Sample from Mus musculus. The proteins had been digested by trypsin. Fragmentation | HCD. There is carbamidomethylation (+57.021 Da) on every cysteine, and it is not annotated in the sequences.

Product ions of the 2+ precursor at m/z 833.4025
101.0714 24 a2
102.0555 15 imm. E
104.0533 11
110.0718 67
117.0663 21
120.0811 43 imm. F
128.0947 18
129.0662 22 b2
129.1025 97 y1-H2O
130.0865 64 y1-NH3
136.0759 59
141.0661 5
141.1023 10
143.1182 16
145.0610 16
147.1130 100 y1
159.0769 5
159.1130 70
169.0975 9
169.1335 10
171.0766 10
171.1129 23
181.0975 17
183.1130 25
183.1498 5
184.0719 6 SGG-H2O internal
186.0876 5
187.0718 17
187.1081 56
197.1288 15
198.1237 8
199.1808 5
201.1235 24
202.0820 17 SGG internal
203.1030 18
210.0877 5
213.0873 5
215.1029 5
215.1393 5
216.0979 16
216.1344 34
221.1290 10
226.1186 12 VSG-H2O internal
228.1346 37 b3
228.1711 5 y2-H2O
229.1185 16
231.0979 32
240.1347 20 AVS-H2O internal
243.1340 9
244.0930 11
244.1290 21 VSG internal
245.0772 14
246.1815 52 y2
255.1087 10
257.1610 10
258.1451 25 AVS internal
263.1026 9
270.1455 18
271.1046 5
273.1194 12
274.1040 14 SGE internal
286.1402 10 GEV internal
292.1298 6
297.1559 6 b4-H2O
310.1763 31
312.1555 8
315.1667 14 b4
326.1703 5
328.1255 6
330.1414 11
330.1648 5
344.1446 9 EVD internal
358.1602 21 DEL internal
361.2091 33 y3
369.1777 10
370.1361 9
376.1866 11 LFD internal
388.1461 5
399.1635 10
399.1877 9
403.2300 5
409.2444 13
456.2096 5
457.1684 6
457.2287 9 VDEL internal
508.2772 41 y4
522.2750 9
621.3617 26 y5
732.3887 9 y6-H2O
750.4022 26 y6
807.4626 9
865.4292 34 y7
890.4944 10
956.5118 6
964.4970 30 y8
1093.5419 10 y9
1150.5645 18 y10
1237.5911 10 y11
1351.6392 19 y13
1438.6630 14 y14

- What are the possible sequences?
  GAVSGGSGEVDELFDVK
Est. probability: 99%

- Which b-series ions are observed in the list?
  b2, b3 and b4.